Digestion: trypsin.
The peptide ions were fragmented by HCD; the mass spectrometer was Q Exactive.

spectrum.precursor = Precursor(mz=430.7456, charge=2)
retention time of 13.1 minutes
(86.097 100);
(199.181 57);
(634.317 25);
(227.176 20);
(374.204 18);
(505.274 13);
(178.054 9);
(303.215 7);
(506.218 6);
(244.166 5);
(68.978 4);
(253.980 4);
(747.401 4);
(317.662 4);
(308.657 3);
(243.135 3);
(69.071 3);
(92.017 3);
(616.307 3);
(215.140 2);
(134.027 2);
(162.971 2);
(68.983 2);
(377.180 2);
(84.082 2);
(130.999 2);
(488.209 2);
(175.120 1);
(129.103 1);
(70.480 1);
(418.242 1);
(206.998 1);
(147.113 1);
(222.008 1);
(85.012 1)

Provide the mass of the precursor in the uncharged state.
Taking the proton mass 1.00728 off the m/z and then multiplying by 2 gives 859.477 Da.

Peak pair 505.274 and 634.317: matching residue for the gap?
A difference of 129.043 is observed; it matches glutamate (E), residue mass 129.043.

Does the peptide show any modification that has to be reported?
None to report.

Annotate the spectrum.
y1 +K (147.113); y2 +R (303.215); y3 +D (418.242); y4 +S (505.274); y5 +E (634.317); y5^2 (317.662); y6 +L (747.401); y6^2 (374.204); b2 +IL (227.176); y1-H2O (129.103); y5-H2O (616.307); y5-H2O^2 (308.657); a2 (199.181); int(LE-CO) (215.140); int(LE) (243.135); int(ESDR) (488.209); K-NH3 immonium (84.082); L/I immonium (86.097)

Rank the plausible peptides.
ILESDRK (confidence 99%)

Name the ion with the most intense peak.
m/z 86.097 is identified as L/I immonium, representing the immonium ion of leucine or isoleucine.

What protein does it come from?
Carbamoyl-phosphate synthase [ammonia], mitochondrial (Cps1, Q8C196), residues 281 to 287.

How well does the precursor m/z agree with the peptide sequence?
That is an error of +0.4 ppm, since the calculated m/z is 430.7454.

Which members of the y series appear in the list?
y1, y2, y3, y4, y5 and y6.